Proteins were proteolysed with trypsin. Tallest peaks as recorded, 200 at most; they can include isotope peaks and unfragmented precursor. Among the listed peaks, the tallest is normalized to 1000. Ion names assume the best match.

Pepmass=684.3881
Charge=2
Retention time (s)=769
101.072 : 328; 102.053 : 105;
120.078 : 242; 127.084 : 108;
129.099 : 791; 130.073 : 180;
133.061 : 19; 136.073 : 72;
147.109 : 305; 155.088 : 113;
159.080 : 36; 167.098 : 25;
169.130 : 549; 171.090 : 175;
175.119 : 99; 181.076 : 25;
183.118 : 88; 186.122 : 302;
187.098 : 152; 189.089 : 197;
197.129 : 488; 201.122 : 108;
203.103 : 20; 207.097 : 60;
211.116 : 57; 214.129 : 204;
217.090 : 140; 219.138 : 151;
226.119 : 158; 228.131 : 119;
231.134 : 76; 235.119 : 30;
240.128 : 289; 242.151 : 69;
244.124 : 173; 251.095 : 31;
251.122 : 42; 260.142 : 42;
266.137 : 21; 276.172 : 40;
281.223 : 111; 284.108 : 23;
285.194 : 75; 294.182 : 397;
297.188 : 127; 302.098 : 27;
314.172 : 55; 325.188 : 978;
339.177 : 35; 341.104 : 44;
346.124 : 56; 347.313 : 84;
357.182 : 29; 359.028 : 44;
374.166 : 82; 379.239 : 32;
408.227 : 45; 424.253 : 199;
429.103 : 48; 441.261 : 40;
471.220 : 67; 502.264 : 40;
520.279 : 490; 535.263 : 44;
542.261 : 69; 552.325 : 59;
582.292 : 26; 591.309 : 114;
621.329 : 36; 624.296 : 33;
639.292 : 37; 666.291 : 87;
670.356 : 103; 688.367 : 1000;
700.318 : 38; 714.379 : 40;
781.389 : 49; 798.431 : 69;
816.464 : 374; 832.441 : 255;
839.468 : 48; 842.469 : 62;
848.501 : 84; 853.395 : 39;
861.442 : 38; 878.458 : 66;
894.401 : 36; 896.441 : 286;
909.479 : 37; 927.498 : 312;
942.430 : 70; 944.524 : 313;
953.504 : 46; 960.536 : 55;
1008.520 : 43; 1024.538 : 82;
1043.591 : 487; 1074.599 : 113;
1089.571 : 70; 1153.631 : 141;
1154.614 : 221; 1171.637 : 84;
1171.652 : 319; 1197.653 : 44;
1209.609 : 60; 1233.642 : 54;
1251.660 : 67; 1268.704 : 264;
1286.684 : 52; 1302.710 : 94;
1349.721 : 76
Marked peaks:
Q immonium 101.072
b2 197.129
y2-18 276.172
y2 294.182
b3 325.188
b4 424.253
y4-18 502.264
y4 520.279
int(PAPEF) 542.261
y5 591.309
y6-18 670.356
y6 688.367
y7 816.464
b8 848.501
y8-17 927.498
y8 944.524
y9 1043.591
b10 1074.599
y10-18 1153.631
y10-17 1154.614
y10 1171.652
First choice: [+26.0157]-VAQVQKPAPEFK, probability 70%